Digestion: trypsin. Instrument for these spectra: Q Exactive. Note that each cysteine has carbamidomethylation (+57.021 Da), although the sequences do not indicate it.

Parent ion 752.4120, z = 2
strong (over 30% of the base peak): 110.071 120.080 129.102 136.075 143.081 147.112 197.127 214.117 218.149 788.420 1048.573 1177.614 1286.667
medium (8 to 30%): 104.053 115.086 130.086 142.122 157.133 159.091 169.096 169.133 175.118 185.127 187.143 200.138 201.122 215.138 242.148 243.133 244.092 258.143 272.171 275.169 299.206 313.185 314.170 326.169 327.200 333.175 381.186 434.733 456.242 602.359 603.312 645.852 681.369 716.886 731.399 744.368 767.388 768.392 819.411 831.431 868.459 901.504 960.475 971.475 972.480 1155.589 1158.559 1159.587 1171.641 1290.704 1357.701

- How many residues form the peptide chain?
  Peptide length = 14 residues.

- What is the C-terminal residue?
  It is lysine (K).

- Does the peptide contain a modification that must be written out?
  No, none to report.

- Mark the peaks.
  115.086  a2
120.080  Imm-F
129.102  y1-H2O
130.086  y1-NH3
143.081  b2
147.112  y1
157.133  internal AL-CO
185.127  internal AL
200.138  y2-H2O
201.122  y2-NH3
214.117  b3
215.138  internal LE-CO
218.149  y2
243.133  internal LE
299.206  a4
314.170  internal ALE
327.200  b4
333.175  y3
456.242  b5
603.312  b6
645.852  y11++
681.369  y12++
716.886  y13++
731.399  y6
788.420  y7
901.504  y8
1048.573  y9
1171.641  b11
1177.614  y10
1286.667  b12
1290.704  y11
1357.701  b13

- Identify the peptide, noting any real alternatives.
  AAALEFLGRLEDAK
Posterior probability: 0.99
Other possibilities: n/a

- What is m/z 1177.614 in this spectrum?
  The signal at m/z 1177.614 corresponds to y10, namely the last 10 residues (EFLGRLEDAK), charge 1+.

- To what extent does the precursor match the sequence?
  The calculated m/z is 752.4119, so the error is +0.1 ppm.

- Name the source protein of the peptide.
  Stress-induced-phosphoprotein 1 (STIP1, A0A671U2K8), residues 107 to 120.

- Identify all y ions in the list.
  y1, y2, y3, y6, y7, y8, y9, y10, y11, y12 and y13.